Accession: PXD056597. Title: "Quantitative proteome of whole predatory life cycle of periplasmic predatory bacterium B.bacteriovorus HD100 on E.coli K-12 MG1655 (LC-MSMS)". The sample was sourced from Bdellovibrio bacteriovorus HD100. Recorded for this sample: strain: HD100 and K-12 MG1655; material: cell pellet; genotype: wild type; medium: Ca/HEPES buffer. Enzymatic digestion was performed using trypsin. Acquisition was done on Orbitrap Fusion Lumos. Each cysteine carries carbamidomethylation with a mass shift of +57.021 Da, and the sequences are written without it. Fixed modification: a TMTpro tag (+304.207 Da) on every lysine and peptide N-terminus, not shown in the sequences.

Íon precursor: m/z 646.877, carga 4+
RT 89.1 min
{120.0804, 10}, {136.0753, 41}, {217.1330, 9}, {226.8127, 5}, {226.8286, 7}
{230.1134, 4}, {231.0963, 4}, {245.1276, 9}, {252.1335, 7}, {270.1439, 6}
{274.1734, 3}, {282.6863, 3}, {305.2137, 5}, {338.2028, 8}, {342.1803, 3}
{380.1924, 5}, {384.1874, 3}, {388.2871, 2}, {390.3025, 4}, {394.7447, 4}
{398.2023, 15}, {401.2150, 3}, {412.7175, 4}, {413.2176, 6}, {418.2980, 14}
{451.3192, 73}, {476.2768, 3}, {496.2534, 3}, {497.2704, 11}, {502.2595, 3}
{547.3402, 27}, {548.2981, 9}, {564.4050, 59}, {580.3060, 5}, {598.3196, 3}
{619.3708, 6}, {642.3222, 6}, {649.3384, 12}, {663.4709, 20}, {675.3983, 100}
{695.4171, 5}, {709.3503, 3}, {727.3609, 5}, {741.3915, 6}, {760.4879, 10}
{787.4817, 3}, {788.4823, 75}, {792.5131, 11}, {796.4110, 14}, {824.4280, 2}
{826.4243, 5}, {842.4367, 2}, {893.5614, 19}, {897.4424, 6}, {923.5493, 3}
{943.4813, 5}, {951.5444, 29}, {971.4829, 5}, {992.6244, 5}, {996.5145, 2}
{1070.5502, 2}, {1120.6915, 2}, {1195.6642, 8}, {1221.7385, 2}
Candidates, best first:
- LEQIYPFPATQVTEVLK 99%
Molecular formula: C109[13C]14H196N22[15N]4O33
Theoretical neutral mass: 2583.4809 Da
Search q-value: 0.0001
Source protein: oxoglutarate dehydrogenase (succinyl-transferring) (sucA, Q6MJP2)
Taxon: Bdellovibrio bacteriovorus
Order not shown by the fragments: P6-F7, P8-A9
Interpreted peaks: 451.3192: y1, 564.4050: y2, 663.4709: y3, 792.5131: y4, 893.5614: y5, 992.6244: y6, 1120.6915: y7, 1221.7385: y8, 695.4171: y10++, 418.2980: b1, 547.3402: b2, 675.3983: b3, 788.4823: b4, 951.5444: b5, 1195.6642: b7, 390.3025: a1, 760.4879: a4, 923.5493: a5, 217.1330: internal PF-CO, 230.1134: internal TQ, 231.0963: internal TE, 245.1276: internal PF, 252.1335: internal PAT-H2O, 270.1439: internal PAT, 342.1803: internal PFP, 398.2023: internal PATQ, 413.2176: internal PFPA, 497.2704: internal PATQV, 598.3196: internal PATQVT, 642.3222: internal PFPATQ, 120.0804: imm F, 136.0753: imm Y, 305.2137: whole tag
Probably mixed in: QSEFFVTFFTPER/3 at m/z 647.00, with 401.2150: y3, 502.2595: y4, 796.4110: b4, 897.4424: y7, 943.4813: b5, 996.5145: y8